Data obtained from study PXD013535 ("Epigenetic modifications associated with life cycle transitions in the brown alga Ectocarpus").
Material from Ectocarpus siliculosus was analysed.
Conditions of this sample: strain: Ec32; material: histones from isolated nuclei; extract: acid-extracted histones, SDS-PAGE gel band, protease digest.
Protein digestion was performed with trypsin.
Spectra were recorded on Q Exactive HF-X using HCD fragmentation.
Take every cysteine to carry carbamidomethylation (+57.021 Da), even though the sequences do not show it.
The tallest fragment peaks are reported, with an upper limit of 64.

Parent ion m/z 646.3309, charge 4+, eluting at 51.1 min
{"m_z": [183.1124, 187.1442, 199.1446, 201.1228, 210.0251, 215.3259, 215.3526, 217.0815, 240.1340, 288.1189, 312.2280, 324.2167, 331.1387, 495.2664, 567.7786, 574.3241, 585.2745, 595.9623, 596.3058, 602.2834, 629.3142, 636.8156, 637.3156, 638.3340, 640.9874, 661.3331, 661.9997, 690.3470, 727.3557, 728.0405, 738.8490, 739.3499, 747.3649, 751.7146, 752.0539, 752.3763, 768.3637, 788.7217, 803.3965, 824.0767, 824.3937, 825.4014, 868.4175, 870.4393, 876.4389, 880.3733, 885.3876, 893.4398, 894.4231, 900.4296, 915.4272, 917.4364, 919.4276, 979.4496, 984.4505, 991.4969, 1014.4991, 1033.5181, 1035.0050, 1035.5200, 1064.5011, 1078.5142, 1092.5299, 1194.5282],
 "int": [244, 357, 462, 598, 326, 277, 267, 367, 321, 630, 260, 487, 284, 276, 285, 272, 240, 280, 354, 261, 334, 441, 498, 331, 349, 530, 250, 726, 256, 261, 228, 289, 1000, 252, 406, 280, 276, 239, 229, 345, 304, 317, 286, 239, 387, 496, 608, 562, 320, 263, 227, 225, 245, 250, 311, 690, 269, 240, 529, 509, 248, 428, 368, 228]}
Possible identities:
1. LSEALSPVHLEVINESHMHSGPAK (fairly confident, 90%)
PTMs: none
Molecular formula: C112H180N32O36S
Monoisotopic mass: 2581.2959 Da
Error: -0.5 ppm
Intensity explained: 30%
Bonds covered: 10 of 23
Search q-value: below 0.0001
Taxon: Ectocarpus siliculosus
Matched peaks: 596.3058 -> y6; 727.3557 -> y7 +M; 1194.5282 -> y11; 768.3637 -> y14++ +EVI; 893.4398 -> y16++ +HL; 595.9623 -> y16+++; 991.4969 -> y18++ +PV; 661.3331 -> y18+++; 1035.0050 -> y19++ +S; 690.3470 -> y19+++; 728.0405 -> y20+++ +L; 751.7146 -> y21+++ +A; 201.1228 -> b2 +LS; 183.1124 -> b2-H2O; 288.1189 -> internal SEA; 752.0539 -> y21+++ M+1